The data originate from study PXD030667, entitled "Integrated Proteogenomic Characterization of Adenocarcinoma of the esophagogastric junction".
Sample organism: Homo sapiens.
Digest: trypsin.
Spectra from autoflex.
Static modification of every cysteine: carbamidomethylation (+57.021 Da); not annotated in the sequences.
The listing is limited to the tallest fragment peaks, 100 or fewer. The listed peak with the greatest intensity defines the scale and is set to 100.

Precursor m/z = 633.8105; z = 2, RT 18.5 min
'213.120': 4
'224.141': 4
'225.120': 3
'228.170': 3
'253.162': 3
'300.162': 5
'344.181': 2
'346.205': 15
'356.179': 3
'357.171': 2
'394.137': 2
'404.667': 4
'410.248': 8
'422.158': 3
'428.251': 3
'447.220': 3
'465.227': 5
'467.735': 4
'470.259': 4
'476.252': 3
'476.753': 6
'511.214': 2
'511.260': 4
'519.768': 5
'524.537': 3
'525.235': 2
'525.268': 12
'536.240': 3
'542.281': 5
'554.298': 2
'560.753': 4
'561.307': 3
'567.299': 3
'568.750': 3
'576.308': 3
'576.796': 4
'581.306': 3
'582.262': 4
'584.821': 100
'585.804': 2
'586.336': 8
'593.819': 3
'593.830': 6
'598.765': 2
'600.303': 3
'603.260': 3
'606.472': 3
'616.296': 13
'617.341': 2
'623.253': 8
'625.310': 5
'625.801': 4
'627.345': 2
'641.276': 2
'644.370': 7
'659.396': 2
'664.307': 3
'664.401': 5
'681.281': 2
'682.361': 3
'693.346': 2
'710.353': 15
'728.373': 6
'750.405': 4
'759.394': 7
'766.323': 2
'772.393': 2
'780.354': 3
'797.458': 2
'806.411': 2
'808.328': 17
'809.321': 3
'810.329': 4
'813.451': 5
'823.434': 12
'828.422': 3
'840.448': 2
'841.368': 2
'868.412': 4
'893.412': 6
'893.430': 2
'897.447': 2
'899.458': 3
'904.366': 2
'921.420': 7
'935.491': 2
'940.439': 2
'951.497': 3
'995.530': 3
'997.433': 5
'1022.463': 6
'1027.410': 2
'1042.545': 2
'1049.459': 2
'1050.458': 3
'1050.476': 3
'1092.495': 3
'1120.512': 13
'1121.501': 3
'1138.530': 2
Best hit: LRAS[+79.9663]DGQLQAK
Confidence in the match: very strong
Alternative assignments: none found
Elemental formula: C49H88N17O20P | Monoisotopic mass: 1265.6129 Da | Precursor error: -5.1 ppm | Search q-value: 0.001 | Protein match: SH2 domain-containing protein 3A (SH2D3A, Q9BRG2) | Residues the ladder does not order: L1-R2, A3-S4, G6-Q7
Annotation: 253.162: b2-NH3 | 346.205: y3 | 404.667: b7(2+) | 410.248: b4-H3PO4 | 476.252: b9-H3PO4(2+) | 525.235: b9(2+) | 525.268: b5-H3PO4 | 560.753: b10(2+) | 568.750: y10-NH3(2+) | 584.821: p-H3PO4(2+) | 623.253: b5 | 625.310: p-NH3(2+) | 627.345: y6-NH3 | 644.370: y6 | 710.353: b7-H3PO4 | 759.394: y7 | 808.328: b7 | 823.434: b8-H3PO4 | 828.422: y8-H3PO4 | 893.412: a8 | 899.458: y9-H3PO4 | 921.420: b8 | 951.497: b9-H3PO4 | 997.433: y9 | 1049.459: b9 | 1120.512: b10